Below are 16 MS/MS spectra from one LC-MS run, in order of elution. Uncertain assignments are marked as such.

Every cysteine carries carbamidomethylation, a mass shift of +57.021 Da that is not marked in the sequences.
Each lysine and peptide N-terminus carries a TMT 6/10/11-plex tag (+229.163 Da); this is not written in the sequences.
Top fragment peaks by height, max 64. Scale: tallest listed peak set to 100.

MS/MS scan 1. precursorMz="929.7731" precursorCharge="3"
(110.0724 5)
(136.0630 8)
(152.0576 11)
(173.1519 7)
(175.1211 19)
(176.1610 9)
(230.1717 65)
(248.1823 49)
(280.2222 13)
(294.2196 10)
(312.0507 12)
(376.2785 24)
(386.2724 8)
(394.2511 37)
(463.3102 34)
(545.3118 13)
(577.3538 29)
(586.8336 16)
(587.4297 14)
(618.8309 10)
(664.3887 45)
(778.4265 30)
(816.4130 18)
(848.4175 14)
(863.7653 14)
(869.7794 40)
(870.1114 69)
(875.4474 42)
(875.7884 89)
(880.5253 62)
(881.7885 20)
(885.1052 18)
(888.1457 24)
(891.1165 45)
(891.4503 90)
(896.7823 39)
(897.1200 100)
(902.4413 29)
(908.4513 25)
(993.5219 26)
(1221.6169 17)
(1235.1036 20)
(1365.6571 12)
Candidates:
- KMS[+79.9663]GGSTM[+15.9949]SSGGGNTNNSNSK with an M+1 precursor, 98%
Modified residues: phosphorylation on S3 and oxidation on M8 | Explained intensity: 44% | Bonds covered: 9 of 20
Fragment ions: 230.1717 [whole tag], 294.2196 [b1++], 376.2785 [y1+], 394.2511 [b3-H3PO4++], 463.3102 [y2+], 545.3118 [b7-H3PO4++], 577.3538 [y3+], 587.4297 [b1+], 618.8309 [b8-H3PO4++], 664.3887 [y4+], 778.4265 [y5+], 848.4175 [b14-H3PO4++], 875.4474 [y6-NH3+], 896.7823 [parent-H3PO4+++], 897.1200 [parent-H3PO4+++ M+1], 993.5219 [y7+], 1221.6169 [y10+], 1365.6571 [y12+]

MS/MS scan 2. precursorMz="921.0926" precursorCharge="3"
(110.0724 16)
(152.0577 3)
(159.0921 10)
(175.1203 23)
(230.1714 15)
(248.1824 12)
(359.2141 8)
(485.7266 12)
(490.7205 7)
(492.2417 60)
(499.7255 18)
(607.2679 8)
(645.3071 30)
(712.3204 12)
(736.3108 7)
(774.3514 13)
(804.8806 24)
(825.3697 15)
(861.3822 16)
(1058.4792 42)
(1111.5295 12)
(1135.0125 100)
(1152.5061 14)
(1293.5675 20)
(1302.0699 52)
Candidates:
- ENGDESHLPERDSLSEEDWMR with an M+1 precursor, 99%
Modified residues: only the fixed ones | Explained intensity: 86% | Bonds covered: 12 of 20
Fragment ions: 110.0724 [imm H], 159.0921 [imm W], 175.1203 [y1+], 230.1714 [whole tag], 359.2141 [b1+], 490.7205 [b7-H2O++], 492.2417 [y3+], 499.7255 [b7++], 607.2679 [y4+], 645.3071 [b4+], 712.3204 [y11++], 736.3108 [y5+], 774.3514 [b5+], 804.8806 [b12++], 825.3697 [y13++], 861.3822 [b6+], 1058.4792 [y17++], 1111.5295 [b8+], 1135.0125 [b18++], 1152.5061 [y9+], 1293.5675 [b20++]

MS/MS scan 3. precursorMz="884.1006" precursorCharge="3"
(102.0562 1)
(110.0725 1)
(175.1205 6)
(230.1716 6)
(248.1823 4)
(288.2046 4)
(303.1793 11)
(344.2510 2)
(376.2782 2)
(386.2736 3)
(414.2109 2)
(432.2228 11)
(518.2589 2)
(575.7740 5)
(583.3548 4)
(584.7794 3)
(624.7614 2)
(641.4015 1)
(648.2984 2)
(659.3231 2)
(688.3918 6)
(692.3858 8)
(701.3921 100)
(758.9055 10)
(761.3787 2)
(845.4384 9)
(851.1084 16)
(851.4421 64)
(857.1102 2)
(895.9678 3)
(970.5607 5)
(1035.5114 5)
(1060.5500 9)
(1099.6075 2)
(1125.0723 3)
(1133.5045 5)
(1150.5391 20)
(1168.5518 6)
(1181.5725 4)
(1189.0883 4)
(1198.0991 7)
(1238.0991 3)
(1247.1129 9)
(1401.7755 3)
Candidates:
- RQSSS[+79.9663]YDDPWKITDEQR with an M+1 precursor, 75%
- RQS[+79.9663]SSYDDPWKITDEQR with an M+1 precursor, 15%
- RQSS[+79.9663]SYDDPWKITDEQR with an M+1 precursor, 10%
The site of the modification is ambiguous.
Fragment ions for the first candidate: 102.0562 [imm E], 175.1205 [y1+], 230.1716 [whole tag], 303.1793 [y2+], 386.2736 [b1+], 414.2109 [y3-H2O+], 432.2228 [y3+], 518.2589 [b7-H3PO4++], 575.7740 [b8-H3PO4++], 583.3548 [b3-H2O+], 624.7614 [b8++], 641.4015 [internal PWK], 648.2984 [y5+], 688.3918 [b4+], 692.3858 [y9-H2O++], 701.3921 [y9++], 758.9055 [y10++], 761.3787 [y6+], 851.1084 [parent-H3PO4+++], 851.4421 [parent-H3PO4+++ M+1], 895.9678 [b11-H3PO4++], 970.5607 [internal PWKITD], 1035.5114 [b7-H3PO4+], 1060.5500 [b14-H3PO4++], 1125.0723 [b15-H3PO4++], 1150.5391 [b8-H3PO4+], 1238.0991 [b16++], 1401.7755 [y9+]

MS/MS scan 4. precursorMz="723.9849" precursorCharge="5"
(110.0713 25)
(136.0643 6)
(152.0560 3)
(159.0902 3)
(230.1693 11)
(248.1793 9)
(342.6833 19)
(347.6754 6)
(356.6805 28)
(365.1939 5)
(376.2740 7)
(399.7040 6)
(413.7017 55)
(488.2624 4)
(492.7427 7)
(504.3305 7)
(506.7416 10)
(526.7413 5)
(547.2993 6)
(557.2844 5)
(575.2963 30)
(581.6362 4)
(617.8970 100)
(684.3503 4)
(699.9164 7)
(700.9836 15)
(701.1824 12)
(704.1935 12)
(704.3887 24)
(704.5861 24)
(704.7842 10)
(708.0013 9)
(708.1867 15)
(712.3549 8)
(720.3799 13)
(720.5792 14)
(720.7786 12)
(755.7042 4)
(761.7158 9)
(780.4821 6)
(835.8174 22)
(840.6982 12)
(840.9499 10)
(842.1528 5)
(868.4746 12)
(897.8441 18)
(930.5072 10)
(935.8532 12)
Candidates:
- GGSGSHNWGTVKDELTES[+79.9663]PKYIQK with an M+1 precursor, 80%
- GGSGSHNWGT[+79.9663]VKDELTESPKYIQK with an M+1 precursor, 5%
- GGSGSHNWGTVKDELT[+79.9663]ESPKYIQK with an M+1 precursor, 5%
The site of the modification is ambiguous.
Fragment ions for the first candidate: 110.0713 [imm H], 159.0902 [imm W], 230.1693 [whole tag], 347.6754 [b6-H2O++], 356.6805 [b6++], 376.2740 [y1+], 413.7017 [b7++], 488.2624 [b4+], 504.3305 [y2+], 506.7416 [b8++], 526.7413 [b9-NH3++], 547.2993 [a5+], 557.2844 [b5-H2O+], 575.2963 [b5+], 617.8970 [y6++], 704.1935 [parent-H3PO4^5], 704.3887 [parent-H3PO4^5 M+1], 704.5861 [parent-H3PO4^5 M+2], 704.7842 [parent-H3PO4^5 M+3], 712.3549 [b6+], 720.3799 [parent-NH3^5], 720.5792 [parent-NH3^5 M+1], 720.7786 [parent-NH3^5 M+2], 780.4821 [y4+], 868.4746 [y16+++], 930.5072 [y17+++]

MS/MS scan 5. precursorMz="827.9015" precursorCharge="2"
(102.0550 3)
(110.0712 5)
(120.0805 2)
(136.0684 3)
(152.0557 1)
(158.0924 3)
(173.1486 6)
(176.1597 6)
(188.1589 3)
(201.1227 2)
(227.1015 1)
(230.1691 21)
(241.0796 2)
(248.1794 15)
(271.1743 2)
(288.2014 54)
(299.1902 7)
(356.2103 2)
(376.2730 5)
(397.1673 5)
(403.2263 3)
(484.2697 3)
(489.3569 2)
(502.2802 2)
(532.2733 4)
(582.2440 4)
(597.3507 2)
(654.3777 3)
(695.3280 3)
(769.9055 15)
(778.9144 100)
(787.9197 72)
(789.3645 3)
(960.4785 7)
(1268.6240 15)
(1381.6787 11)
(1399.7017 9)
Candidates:
- S[+79.9663]GQLGIQEEDLR with an M+1 precursor, 99%
Modified residues: phosphorylation on S1 | Explained intensity: 32% | Bonds covered: 7 of 11
Fragment ions: 102.0550 [imm E], 158.0924 [y1-NH3+], 230.1691 [whole tag], 271.1743 [y2-NH3+], 288.2014 [y2+], 356.2103 [b2-H3PO4+], 397.1673 [b1+], 403.2263 [y3+], 484.2697 [b3-H3PO4+], 532.2733 [y4+], 582.2440 [b3+], 597.3507 [b4-H3PO4+], 654.3777 [b5-H3PO4+], 695.3280 [b4+], 789.3645 [y6+], 1268.6240 [b10-H3PO4+]

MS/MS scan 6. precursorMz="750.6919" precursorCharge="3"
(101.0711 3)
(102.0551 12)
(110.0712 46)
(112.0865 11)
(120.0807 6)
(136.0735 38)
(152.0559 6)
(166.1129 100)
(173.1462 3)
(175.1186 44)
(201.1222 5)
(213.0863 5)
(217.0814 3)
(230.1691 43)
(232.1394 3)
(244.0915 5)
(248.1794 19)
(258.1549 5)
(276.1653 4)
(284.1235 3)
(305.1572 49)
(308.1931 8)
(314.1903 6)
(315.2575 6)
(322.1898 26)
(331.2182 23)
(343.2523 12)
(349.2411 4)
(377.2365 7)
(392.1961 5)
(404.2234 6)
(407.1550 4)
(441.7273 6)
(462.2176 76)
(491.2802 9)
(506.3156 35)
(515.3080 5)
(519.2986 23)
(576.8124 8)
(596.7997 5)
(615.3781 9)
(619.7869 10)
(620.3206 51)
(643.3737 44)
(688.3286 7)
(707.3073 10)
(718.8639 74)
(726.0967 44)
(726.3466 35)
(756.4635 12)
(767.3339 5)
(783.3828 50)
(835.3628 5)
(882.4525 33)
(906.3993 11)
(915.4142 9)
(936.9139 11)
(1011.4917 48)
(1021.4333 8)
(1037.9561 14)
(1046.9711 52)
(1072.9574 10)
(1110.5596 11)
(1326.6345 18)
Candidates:
- FNEYVEVTDAQDYDRR with an M+1 precursor, 99%
Modified residues: only the fixed ones | Explained intensity: 56% | Bonds covered: 11 of 15
Fragment ions: 101.0711 [imm Q], 102.0551 [imm E], 112.0865 [imm R-NH3], 120.0807 [imm F], 136.0735 [imm Y], 166.1129 [y2++], 175.1186 [y1+], 201.1222 [internal VT], 217.0814 [internal TD], 230.1691 [whole tag], 244.0915 [internal NE], 305.1572 [y4++], 314.1903 [y2-NH3+], 331.2182 [y2+], 349.2411 [a1+], 377.2365 [b1+], 407.1550 [internal NEY], 462.2176 [y7++], 491.2802 [b2+], 619.7869 [y10++], 620.3206 [b3+], 707.3073 [y5-NH3+], 783.3828 [b4+], 835.3628 [y6-NH3+], 882.4525 [b5+], 906.3993 [y7-NH3+], 936.9139 [y15++], 1011.4917 [b6+], 1021.4333 [y8-NH3+], 1110.5596 [b7+], 1326.6345 [b9+]

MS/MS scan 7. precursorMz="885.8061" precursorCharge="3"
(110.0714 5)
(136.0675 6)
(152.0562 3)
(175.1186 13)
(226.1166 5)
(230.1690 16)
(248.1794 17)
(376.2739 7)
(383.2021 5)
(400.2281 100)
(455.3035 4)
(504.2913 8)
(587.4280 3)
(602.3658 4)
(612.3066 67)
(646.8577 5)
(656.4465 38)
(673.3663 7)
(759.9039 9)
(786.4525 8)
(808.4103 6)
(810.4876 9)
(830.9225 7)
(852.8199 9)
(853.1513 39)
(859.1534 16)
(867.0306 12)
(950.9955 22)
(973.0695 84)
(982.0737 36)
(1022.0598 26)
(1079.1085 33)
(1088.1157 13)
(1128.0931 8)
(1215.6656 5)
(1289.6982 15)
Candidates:
- KS[+79.9663]PRPAGPQLFLPDPDPQR with an M+1 precursor, 90%
Modified residues: phosphorylation on S2 | Explained intensity: 76% | Bonds covered: 6 of 18
Fragment ions: 175.1186 [y1+], 226.1166 [internal PQ], 230.1690 [whole tag], 383.2021 [y3-NH3+], 400.2281 [y3+], 455.3035 [b4-H3PO4++], 504.2913 [b4++], 587.4280 [b1+], 612.3066 [y5+], 656.4465 [b2-H3PO4+], 810.4876 [b11-H3PO4++], 852.8199 [parent-H3PO4+++], 853.1513 [parent-H3PO4+++ M+1], 867.0306 [b12-H3PO4++], 950.9955 [y17++], 973.0695 [b14-H3PO4++], 1022.0598 [b14++], 1079.1085 [b16-H3PO4++], 1128.0931 [b16++], 1215.6656 [b7-NH3+]

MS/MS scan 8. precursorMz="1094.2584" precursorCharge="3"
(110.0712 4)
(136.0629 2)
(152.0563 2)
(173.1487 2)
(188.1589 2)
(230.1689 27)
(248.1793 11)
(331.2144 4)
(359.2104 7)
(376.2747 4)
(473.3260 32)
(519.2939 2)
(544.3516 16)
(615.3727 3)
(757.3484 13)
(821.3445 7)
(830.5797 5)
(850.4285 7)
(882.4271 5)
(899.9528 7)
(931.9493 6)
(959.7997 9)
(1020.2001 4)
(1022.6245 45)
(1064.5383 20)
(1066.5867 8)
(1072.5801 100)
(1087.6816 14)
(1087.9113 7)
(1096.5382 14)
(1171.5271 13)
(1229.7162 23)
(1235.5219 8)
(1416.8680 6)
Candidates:
- EAM[+15.9949]EDGEIDGNKVTLDWAKPK with an M+2 precursor, 90%
Modified residues: oxidation on M3 | Explained intensity: 58% | Bonds covered: 9 of 20
Fragment ions: 230.1689 [whole tag], 331.2144 [a1+], 359.2104 [b1+], 376.2747 [y1+], 473.3260 [y2+], 544.3516 [y5++], 757.3484 [b5-CH4SO+], 821.3445 [b5+], 830.5797 [y3+], 882.4271 [b12++], 931.9493 [b13++], 1022.6245 [y12++], 1087.6816 [y5+], 1087.9113 [parent-NH3+++], 1096.5382 [b16++], 1171.5271 [b9-CH4SO+], 1229.7162 [y16++], 1235.5219 [b9+], 1416.8680 [y8+]

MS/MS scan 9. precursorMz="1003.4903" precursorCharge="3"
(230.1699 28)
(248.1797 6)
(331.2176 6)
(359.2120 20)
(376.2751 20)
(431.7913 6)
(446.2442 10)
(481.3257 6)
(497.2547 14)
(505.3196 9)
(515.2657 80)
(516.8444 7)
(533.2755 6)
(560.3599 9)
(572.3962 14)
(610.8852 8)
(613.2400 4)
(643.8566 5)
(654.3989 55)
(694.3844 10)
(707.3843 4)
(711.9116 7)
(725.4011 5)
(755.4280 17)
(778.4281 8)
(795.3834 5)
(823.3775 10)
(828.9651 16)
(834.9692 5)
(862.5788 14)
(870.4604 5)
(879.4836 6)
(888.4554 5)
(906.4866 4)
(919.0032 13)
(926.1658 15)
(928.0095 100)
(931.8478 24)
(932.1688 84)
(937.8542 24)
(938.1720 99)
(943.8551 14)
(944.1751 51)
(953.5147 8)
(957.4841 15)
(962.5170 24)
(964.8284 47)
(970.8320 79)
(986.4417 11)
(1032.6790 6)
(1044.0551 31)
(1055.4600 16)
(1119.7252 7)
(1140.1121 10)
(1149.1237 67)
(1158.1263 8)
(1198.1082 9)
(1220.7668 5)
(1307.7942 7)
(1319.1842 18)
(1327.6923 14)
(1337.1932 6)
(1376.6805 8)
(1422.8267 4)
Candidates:
- ESS[+79.9663]PLYS[+79.9663]PTFSDSTSAVKEK with an M+1 precursor, 98%
Modified residues: phosphorylation on S3 and phosphorylation on S7 | Explained intensity: 52% | Bonds covered: 18 of 19
Fragment ions: 230.1699 [whole tag], 331.2176 [a1+], 359.2120 [b1+], 376.2751 [y1+], 431.7913 [y3++], 446.2442 [b2+], 481.3257 [y4++], 505.3196 [y2+], 515.2657 [b3-H3PO4+], 516.8444 [y5++], 560.3599 [y6++], 610.8852 [y7++], 613.2400 [b3+], 654.3989 [y8++], 711.9116 [y9++], 725.4011 [b5-H3PO4+], 755.4280 [y10++], 795.3834 [a5+], 823.3775 [b5+], 828.9651 [y11++], 862.5788 [y3+], 879.4836 [y12++], 888.4554 [b6-H3PO4+], 919.0032 [y13-H2O++], 928.0095 [y13++], 962.5170 [y14-H3PO4++], 986.4417 [b6+], 1032.6790 [y5+], 1044.0551 [y15-H3PO4++], 1055.4600 [b7-H3PO4+], 1119.7252 [y6+], 1149.1237 [y17-H3PO4++], 1198.1082 [y17++], 1220.7668 [y7+], 1307.7942 [y8+], 1422.8267 [y9+]

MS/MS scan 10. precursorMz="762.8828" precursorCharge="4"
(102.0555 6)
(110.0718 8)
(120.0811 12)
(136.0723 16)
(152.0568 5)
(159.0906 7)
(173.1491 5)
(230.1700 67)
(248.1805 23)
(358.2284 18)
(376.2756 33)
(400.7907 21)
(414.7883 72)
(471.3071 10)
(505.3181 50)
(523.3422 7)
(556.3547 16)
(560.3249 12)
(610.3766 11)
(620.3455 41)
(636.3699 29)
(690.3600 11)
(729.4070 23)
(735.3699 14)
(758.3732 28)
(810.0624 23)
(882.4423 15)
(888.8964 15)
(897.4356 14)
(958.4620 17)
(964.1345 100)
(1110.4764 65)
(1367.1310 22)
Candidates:
- QLKPWCWYCNRDFDDEK with an M+1 precursor, 98%
Modified residues: only the fixed ones | Explained intensity: 67% | Bonds covered: 10 of 16
Fragment ions: 102.0555 [imm E], 120.0811 [imm F], 159.0906 [imm W], 230.1700 [whole tag], 358.2284 [b1+], 376.2756 [y1+], 414.7883 [b3++], 505.3181 [y2+], 556.3547 [b5++], 620.3455 [y3+], 636.3699 [b6++], 729.4070 [b7++], 735.3699 [y4+], 758.3732 [parent-NH3++++], 810.0624 [b14+++], 882.4423 [y5+], 888.8964 [y11++], 897.4356 [y16+++], 1110.4764 [y14++]

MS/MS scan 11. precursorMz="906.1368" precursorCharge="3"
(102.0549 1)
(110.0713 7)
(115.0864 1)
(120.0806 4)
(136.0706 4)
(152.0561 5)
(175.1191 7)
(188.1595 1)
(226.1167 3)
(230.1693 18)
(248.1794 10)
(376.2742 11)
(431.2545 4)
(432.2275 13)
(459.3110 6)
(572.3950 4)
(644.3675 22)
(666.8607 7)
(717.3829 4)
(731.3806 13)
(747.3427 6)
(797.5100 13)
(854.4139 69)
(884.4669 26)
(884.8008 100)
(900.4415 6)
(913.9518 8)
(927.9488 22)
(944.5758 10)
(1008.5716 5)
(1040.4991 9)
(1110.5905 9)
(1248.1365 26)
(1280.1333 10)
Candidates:
- SDWEVKEEMDFPQLM[+15.9949]K with an M+1 precursor, 99%
Modified residues: oxidation on M15 | Explained intensity: 74% | Bonds covered: 8 of 15
Fragment ions: 102.0549 [imm E], 120.0806 [imm F], 230.1693 [whole tag], 376.2742 [y1+], 431.2545 [y5++], 432.2275 [b2+], 459.3110 [y2-CH4SO+], 572.3950 [y3-CH4SO+], 666.8607 [b7++], 731.3806 [b8++], 747.3427 [b4+], 797.5100 [y5-CH4SO+], 854.4139 [b10++], 884.4669 [parent-CH4SO+++], 884.8008 [parent-CH4SO+++ M+1], 927.9488 [b11++], 944.5758 [y6-CH4SO+], 1008.5716 [y6+], 1040.4991 [b13++]

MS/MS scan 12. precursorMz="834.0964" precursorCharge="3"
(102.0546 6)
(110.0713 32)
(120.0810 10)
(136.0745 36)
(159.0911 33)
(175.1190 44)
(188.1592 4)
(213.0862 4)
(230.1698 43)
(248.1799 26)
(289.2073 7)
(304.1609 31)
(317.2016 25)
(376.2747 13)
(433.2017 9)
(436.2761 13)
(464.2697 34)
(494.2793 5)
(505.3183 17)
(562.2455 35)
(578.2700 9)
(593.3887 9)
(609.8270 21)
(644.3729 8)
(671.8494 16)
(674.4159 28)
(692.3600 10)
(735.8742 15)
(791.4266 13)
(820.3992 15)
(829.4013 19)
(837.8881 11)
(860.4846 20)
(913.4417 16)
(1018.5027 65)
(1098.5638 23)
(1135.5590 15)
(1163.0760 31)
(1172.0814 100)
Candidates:
- SFPLWYEEALKDEEER with an M+1 precursor, 99%
Modified residues: only the fixed ones | Explained intensity: 59% | Bonds covered: 9 of 15
Fragment ions: 102.0546 [imm E], 120.0810 [imm F], 136.0745 [imm Y], 159.0911 [imm W], 175.1190 [y1+], 230.1698 [whole tag], 289.2073 [a1+], 304.1609 [y2+], 317.2016 [b1+], 433.2017 [y3+], 436.2761 [a2+], 464.2697 [b2+], 562.2455 [y4+], 609.8270 [y8++], 820.3992 [y11++], 860.4846 [b5+], 913.4417 [y12++], 1018.5027 [y14++], 1098.5638 [b14++], 1163.0760 [b15++]

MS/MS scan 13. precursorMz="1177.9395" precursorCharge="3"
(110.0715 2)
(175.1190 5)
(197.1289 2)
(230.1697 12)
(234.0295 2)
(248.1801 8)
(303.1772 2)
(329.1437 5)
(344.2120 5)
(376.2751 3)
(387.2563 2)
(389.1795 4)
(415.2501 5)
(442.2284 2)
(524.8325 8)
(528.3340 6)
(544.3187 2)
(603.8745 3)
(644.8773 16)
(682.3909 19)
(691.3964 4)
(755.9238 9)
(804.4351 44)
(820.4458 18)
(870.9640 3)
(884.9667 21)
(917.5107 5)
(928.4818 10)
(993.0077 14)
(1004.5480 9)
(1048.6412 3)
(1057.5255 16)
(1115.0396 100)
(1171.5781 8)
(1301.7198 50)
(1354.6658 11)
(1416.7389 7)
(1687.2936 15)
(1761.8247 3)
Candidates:
- NALYKWEFEESEEDPVTSIPYQLQR with an M+2 precursor, 99%
Modified residues: only the fixed ones | Explained intensity: 84% | Bonds covered: 19 of 24
Fragment ions: 175.1190 [y1+], 197.1289 [internal PV], 230.1697 [whole tag], 303.1772 [y2+], 344.2120 [b1+], 387.2563 [a2+], 389.1795 [internal PYQ], 415.2501 [b2+], 524.8325 [b5++], 528.3340 [b3+], 544.3187 [y4+], 682.3909 [b7++], 691.3964 [b4+], 755.9238 [b8++], 804.4351 [y6+], 820.4458 [b9++], 884.9667 [b10++], 917.5107 [y7+], 928.4818 [b11++], 993.0077 [b12++], 1004.5480 [y8+], 1057.5255 [b13++], 1115.0396 [b14++], 1301.7198 [y11+], 1354.6658 [b19-H2O++], 1416.7389 [y12+]

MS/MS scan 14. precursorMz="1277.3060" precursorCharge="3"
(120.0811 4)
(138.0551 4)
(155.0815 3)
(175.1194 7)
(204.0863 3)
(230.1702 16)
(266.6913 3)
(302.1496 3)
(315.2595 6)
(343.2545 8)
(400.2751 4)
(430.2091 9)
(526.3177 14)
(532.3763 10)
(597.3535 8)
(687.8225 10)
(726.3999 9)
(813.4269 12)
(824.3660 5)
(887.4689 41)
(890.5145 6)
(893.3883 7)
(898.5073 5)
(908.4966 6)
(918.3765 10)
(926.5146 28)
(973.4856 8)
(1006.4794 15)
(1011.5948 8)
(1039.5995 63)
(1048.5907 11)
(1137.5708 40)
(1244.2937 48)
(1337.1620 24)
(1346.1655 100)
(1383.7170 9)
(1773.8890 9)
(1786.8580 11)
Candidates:
- LGGS[+79.9663]AESLIPGFQSTQGDAFATTSFSAGTAEKR with an M+2 precursor, 90%
Modified residues: phosphorylation on S4 | Explained intensity: 80% | Bonds covered: 11 of 32
Fragment ions: 120.0811 [imm F], 155.0815 [internal PG], 175.1194 [y1+], 230.1702 [whole tag], 266.6913 [y2++], 302.1496 [internal PGF], 315.2595 [a1+], 343.2545 [b1+], 400.2751 [b2+], 430.2091 [internal PGFQ], 526.3177 [b4-H3PO4+], 532.3763 [y2+], 597.3535 [b5-H3PO4+], 726.3999 [b6-H3PO4+], 813.4269 [b7-H3PO4+], 824.3660 [b6+], 887.4689 [y15++], 890.5145 [y6+], 893.3883 [b7-H2O+], 926.5146 [b8-H3PO4+], 973.4856 [y17++], 1006.4794 [b8-H2O+], 1039.5995 [b9-H3PO4+], 1048.5907 [y8+], 1137.5708 [b9+], 1337.1620 [y24-H2O++], 1346.1655 [y24++], 1383.7170 [y11+]

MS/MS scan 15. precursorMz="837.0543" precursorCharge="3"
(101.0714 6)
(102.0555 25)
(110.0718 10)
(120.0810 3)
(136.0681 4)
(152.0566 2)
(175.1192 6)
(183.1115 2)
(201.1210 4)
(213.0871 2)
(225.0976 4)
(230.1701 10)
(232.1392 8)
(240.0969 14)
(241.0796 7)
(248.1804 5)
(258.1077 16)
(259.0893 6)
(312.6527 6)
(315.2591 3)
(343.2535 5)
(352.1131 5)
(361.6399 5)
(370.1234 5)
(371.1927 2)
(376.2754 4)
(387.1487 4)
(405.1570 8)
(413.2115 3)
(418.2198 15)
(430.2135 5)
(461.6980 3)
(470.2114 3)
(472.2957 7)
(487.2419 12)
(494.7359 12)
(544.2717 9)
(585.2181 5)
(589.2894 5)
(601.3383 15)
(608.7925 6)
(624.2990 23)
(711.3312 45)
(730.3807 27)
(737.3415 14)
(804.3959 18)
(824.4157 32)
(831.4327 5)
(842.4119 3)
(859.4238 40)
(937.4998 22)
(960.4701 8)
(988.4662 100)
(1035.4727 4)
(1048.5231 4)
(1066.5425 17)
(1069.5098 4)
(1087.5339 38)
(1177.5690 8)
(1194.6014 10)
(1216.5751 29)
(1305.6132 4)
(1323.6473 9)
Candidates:
- IEEEEEVEQELLSHS[+79.9663]WGR with an M+1 precursor, 99%
Modified residues: phosphorylation on S15 | Explained intensity: 81% | Bonds covered: 16 of 17
Fragment ions: 101.0714 [imm Q], 102.0555 [imm E], 110.0718 [imm H], 175.1192 [y1+], 183.1115 [internal LS-H2O], 201.1210 [internal LS], 225.0976 [internal SH], 230.1701 [whole tag], 232.1392 [y2+], 240.0969 [internal EQ-H2O], 258.1077 [internal EQ], 312.6527 [y5-H3PO4++], 315.2591 [a1+], 343.2535 [b1+], 361.6399 [y5++], 371.1927 [internal QEL], 387.1487 [internal EQE], 405.1570 [y6++], 418.2198 [y3+], 461.6980 [y7++], 472.2957 [b2+], 487.2419 [y4-H3PO4+], 585.2181 [y4+], 601.3383 [b3+], 624.2990 [y5-H3PO4+], 711.3312 [y6-H3PO4+], 730.3807 [b4+], 824.4157 [y7-H3PO4+], 831.4327 [a5+], 859.4238 [b5+], 937.4998 [y8-H3PO4+], 960.4701 [a6+], 988.4662 [b6+], 1035.4727 [y8+], 1066.5425 [y9-H3PO4+], 1087.5339 [b7+], 1194.6014 [y10-H3PO4+], 1216.5751 [b8+], 1323.6473 [y11-H3PO4+]

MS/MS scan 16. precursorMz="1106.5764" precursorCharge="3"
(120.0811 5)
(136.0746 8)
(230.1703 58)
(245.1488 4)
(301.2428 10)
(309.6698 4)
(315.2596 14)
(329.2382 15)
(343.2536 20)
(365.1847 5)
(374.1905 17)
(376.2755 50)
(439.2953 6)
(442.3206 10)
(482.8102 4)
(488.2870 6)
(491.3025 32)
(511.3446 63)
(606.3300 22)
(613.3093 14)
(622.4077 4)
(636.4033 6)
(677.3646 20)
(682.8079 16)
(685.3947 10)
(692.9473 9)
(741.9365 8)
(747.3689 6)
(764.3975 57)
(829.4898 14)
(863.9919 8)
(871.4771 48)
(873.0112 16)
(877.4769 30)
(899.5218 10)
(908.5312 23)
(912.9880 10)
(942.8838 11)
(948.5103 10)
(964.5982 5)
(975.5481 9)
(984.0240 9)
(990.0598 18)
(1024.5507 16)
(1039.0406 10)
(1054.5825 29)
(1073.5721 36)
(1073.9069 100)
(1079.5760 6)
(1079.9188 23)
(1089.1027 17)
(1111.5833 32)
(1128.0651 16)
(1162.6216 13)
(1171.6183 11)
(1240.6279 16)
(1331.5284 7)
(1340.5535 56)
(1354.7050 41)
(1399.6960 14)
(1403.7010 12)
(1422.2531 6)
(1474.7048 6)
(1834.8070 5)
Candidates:
- VLS[+79.9663]PLRSPPLIGSESAYESFLSADDK with an M+1 precursor, 99%
Modified residues: phosphorylation on S3 | Explained intensity: 73% | Bonds covered: 17 of 25
Fragment ions: 120.0811 [imm F], 136.0746 [imm Y], 230.1703 [whole tag], 301.2428 [a1+], 329.2382 [b1+], 374.1905 [y5-NH3++], 376.2755 [y1+], 439.2953 [b6-H3PO4++], 442.3206 [b2+], 482.8102 [b7-H3PO4++], 488.2870 [b6++], 491.3025 [y2+], 511.3446 [b3-H3PO4+], 606.3300 [y3+], 636.4033 [b10-H3PO4++], 677.3646 [y4+], 685.3947 [b10++], 692.9473 [b11-H3PO4++], 741.9365 [b11++], 747.3689 [y5-NH3+], 764.3975 [y5+], 829.4898 [b14-H3PO4++], 873.0112 [b15-H3PO4++], 877.4769 [y6+], 908.5312 [b16-H3PO4++], 912.9880 [b15-H2O++], 948.5103 [b16-H2O++], 975.5481 [b6+], 990.0598 [b17-H3PO4++], 1024.5507 [y7+], 1039.0406 [b17++], 1054.5825 [b18-H3PO4++], 1073.5721 [parent-H3PO4+++], 1073.9069 [parent-H3PO4+++ M+1], 1111.5833 [y8+], 1128.0651 [y19++], 1171.6183 [b20-H3PO4++], 1240.6279 [y9+], 1354.7050 [y23++], 1403.7010 [y10+], 1422.2531 [b25-H3PO4++]

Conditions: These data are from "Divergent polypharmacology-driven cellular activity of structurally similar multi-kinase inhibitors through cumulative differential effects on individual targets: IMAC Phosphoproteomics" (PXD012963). Sampled organism(s): Homo sapiens. The study compares two structurally related multi-kinase inhibitors, foretinib and cabozantinib, in lung cancer cells to explain their different anticancer activity. This dataset holds IMAC phosphoproteomics of H1155 cells treated with either drug or DMSO in duplicate, with all six samples combined in one TMT 6-plex pool and split into fractions. Experimental condition: strain: NCI-H1155; material: cells; health: lung cancer cell line; dose: 1 µM; time: 3 h; extract: IMAC phosphopeptide enrichment; tmt channels: DMSO vehicle, foretinib, cabozantinib (duplicates each). The proteins were cleaved with trypsin. Measurements were performed with Q Exactive as the instrument.